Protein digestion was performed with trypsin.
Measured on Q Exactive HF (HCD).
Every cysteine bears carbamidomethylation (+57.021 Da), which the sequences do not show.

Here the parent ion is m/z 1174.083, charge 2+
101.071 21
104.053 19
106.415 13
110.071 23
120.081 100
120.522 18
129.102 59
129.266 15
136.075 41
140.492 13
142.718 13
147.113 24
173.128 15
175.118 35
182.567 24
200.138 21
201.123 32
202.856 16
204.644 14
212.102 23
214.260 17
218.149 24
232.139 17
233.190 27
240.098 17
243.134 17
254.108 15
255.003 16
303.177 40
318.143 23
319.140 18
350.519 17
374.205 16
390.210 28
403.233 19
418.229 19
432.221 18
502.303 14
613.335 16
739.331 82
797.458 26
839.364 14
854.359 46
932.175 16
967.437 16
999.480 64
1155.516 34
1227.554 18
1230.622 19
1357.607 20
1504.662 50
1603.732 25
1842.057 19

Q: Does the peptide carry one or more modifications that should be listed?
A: Yes - deamidation on N15.

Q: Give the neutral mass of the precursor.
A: 2346.151 Da, which is the difference m/z − 1.00728 multiplied by 2.

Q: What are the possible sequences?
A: {"SLLGPYLVFMASTIN[Deamidated]GYEGTGR": "99%"}

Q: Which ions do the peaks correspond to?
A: 120.081 (F immonium); 739.331 (y7+); 1504.662 (y14+); 854.359 (y8+); 136.075 (Y immonium); 175.118 (y1+); 1155.516 (y11+); 201.123 (b2+); 390.210 (y4+); 1603.732 (y15+); 318.143 (int. GPY); 1357.607 (y13+); 104.053 (M immonium); 232.139 (y2+); 967.437 (y9+); 613.335 (b6-H2O+); 374.205 (int. PYL); 173.128 (a2+)

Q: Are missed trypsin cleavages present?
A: None were missed.

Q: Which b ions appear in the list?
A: b2.

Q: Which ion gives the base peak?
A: m/z 120.081, ion F immonium, the immonium ion of phenylalanine.